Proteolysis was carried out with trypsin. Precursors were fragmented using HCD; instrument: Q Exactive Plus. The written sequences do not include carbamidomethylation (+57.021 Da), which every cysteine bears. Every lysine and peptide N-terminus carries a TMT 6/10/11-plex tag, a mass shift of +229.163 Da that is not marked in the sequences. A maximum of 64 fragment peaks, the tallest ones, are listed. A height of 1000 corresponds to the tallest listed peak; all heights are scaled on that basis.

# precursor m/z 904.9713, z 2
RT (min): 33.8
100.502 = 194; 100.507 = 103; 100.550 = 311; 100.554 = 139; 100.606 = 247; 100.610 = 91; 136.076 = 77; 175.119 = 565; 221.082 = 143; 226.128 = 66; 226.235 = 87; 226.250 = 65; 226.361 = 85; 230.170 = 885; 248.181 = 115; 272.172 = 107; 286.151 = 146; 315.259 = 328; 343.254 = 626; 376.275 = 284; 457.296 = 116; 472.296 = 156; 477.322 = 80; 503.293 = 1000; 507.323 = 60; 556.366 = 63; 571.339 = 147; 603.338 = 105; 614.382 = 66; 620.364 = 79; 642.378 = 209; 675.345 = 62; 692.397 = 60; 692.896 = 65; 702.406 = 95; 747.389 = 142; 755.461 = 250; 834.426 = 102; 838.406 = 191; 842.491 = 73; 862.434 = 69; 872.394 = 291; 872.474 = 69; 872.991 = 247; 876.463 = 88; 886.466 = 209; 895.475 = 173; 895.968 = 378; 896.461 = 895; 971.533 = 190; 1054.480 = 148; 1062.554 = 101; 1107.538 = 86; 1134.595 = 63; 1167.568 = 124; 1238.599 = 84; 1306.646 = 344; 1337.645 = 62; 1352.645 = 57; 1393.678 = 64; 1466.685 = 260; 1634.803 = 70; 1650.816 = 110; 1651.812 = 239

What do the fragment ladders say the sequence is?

Neutral mass 1807.928 Da (precursor m/z 904.9713, 2+).

y series | from C-terminus | start H2O + H+ (19.018):
y1 175.119: +156.101 = R
y? 503.293: +328.174 = a gap, left open
y? 675.345: +172.052 = a gap that may be D + G (this step gives no order)
y? 838.406: +163.061 = Y
y? 1054.480: +216.074 = a gap that may be D + T, or E + S (this step gives no order)
y? 1167.568: +113.088 = L/I
y? 1238.599: +71.031 = A
y? 1352.645: +114.046 = N
y? 1466.685: +114.040 = N
From the final y ion to the full peptide (MH+): 342.25 = L/I with the terminal +229.16

Start at 1.007 (a proton) and follow the b series from the N-terminus:
b1 343.254: +342.247 = L/I with the terminal +229.16
b2 457.296: +114.042 = N
b3 571.339: +114.043 = N
b4 642.378: +71.039 = A
b5 755.461: +113.083 = L/I
b6 842.491: +87.030 = S
b7 971.533: +129.042 = E
b8 1134.595: +163.062 = Y
b10 1306.646: +172.051 = a gap that may be D + G (this step gives no order)
b11 1393.678: +87.032 = S
Taking water and the last b ion from MH+ leaves 397.25 = a gap, left open

From b 1393.678, y 175.119 and the neutral mass: 241.15 = a gap that may be L/I + Q (this step gives no order)

So far the sequence reads LNNALSEY[gap 172.051]S[gap 241.15]R, with masses in place of the unread parts. L stands for leucine or isoleucine, which have the same mass.

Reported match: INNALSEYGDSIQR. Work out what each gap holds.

- GD: calculated 172.048, observed 172.051
- IQ: calculated 241.143, observed 241.15
Whole peptide: calculated 1807.927 Da, measured 1807.928.

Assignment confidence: 0.99
Annotation: y1 = 175.12; y4 = 503.29; y6 = 675.35; y7 = 838.41; y9 = 1054.48; y10 = 1167.57; y11 = 1238.60; y12 = 1352.65; y13 = 1466.69; b1 = 343.25; b2 = 457.30; b3 = 571.34; b4 = 642.38; b5 = 755.46; b6 = 842.49; b7 = 971.53; b8 = 1134.60; b10 = 1306.65; b11 = 1393.68; y2-NH3 = 286.15; a1 = 315.26; a4 = 614.38; precursor-H2O(2+) = 895.97; precursor-NH3(2+) = 896.46; imm Y = 136.08; intact tag = 230.17